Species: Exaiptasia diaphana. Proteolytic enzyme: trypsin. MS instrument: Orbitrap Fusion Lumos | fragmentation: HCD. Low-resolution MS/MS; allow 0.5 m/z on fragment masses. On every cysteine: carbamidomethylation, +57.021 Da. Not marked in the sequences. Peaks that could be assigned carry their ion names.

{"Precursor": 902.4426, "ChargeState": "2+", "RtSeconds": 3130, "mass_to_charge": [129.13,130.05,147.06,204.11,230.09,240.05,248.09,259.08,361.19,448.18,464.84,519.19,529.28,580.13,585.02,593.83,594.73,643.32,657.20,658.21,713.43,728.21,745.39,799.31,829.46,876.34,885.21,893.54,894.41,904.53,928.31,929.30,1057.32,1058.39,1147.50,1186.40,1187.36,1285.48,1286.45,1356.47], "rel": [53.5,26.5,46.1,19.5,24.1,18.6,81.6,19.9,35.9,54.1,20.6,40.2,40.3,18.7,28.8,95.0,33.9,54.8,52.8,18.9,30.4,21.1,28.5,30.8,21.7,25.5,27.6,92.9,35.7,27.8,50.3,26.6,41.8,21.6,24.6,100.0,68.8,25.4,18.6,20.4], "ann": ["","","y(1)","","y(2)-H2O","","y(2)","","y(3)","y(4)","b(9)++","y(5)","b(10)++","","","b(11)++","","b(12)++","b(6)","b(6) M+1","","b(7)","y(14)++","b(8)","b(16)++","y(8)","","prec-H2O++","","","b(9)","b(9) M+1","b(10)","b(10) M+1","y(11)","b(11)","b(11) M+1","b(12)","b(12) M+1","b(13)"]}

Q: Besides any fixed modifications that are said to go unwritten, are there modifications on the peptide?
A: No, there is none to report.

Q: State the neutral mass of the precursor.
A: That works out to 1802.871 Da: (m/z − 1.00728) × 2.

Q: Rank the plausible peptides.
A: ANERADAAEEEVASLTK (0.99)